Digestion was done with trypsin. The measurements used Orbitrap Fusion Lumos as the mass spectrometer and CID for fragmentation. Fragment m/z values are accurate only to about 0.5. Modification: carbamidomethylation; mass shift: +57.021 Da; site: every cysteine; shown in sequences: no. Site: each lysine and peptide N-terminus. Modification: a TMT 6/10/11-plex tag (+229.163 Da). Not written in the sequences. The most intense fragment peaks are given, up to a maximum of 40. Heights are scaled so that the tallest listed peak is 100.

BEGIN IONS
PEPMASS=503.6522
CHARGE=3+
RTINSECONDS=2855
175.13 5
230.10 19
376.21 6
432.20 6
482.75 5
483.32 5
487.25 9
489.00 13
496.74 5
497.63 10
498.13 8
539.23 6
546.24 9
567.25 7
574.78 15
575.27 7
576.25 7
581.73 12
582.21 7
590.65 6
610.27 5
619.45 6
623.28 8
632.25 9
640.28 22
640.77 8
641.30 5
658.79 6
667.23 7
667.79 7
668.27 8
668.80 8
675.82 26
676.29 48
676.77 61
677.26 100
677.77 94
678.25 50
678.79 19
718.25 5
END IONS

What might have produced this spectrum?
* MAASSVKK | 0.98

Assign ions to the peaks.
[(677.26, "b5+"), (574.78, "y7++"), (497.63, "p-H2O+++"), (567.25, "b7++"), (376.21, "y1+"), (432.20, "b2+")]

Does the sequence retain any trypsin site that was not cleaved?
The enzyme failed to cut after K7, giving a count of 1.

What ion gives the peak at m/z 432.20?
m/z: 432.20 | Ion: b2+ | Description: the first 2 residues (MA), charge 1+

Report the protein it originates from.
Myb-binding protein 1A (MYBBP1A, Q9BQG0, Homo sapiens), residues 253 to 260.

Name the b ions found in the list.
b2, b5 and b7.